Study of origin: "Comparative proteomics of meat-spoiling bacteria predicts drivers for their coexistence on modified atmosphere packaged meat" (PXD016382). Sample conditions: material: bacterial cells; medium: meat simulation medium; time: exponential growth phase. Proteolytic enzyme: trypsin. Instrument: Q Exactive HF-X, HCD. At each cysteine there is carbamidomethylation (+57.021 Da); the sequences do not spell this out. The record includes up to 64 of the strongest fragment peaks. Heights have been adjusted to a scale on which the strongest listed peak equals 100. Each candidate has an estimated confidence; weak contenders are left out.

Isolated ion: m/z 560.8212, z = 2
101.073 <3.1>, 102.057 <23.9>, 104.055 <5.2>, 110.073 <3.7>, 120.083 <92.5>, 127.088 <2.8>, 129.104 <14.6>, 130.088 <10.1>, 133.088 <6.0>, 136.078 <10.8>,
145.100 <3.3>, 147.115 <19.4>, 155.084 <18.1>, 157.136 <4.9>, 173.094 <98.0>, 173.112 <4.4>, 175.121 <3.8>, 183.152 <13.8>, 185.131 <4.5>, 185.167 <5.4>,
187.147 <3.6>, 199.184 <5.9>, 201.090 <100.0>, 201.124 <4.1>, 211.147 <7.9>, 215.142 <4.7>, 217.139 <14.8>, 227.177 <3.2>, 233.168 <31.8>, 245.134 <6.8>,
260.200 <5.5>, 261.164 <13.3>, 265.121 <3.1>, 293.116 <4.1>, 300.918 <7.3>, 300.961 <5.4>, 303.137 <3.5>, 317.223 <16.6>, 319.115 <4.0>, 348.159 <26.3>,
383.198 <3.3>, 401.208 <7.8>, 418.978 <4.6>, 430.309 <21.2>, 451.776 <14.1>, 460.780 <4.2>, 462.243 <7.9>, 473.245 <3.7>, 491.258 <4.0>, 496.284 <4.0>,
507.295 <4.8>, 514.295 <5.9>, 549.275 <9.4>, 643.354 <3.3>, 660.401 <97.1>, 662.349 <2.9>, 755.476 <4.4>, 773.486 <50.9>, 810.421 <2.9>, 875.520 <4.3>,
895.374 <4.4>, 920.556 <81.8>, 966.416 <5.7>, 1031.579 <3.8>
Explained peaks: y1 = 147.115, y2 = 260.200, y3 = 317.223, y4 = 430.309, y6 = 660.401, y7 = 773.486, y8 = 920.556, y8 2+ = 460.780, b2 = 201.090, b3 = 348.159, y1-H2O = 129.104, y1-NH3 = 130.088, y7-H2O = 755.476, y8-H2O 2+ = 451.776, a2 = 173.094, int LT-CO = 187.147, int LT = 215.142, int FL-CO = 233.168, int FL = 261.164, int TELG = 401.208, int EFLT = 491.258, imm E = 102.057, imm F = 120.083
Assignment: AEFLTELGIK
Confidence: secure, 99%
Runners-up: nothing close
Modified residues: none
Monoisotopic mass: 1119.6176 Da
Backbone bonds with an ion: 7 of 9
Source protein: Ribosome-binding ATPase YchF (ychF, A0AAW9KBN5)
Order not fixed by the main ion series: A1-E2, T5-E6